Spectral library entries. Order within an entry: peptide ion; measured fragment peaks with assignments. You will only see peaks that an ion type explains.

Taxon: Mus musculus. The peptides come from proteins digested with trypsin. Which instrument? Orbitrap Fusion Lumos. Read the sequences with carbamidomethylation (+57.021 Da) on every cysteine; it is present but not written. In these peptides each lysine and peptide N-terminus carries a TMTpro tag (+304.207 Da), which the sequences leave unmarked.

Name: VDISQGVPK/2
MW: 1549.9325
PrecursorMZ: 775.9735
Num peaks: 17
273.118 7 int SQG
305.214 23 tag ion
376.287 16 a1
404.282 24 b1
451.319 15 y1
519.309 76 b2
548.372 100 y2
604.399 4 a3
632.392 19 b3
704.465 7 y4
719.423 11 b4
829.474 4 b5-H2O
847.483 12 b5
886.494 5 b6-H2O
904.503 44 b6
975.578 13 a7
1003.573 16 b7
Probability correct: 99%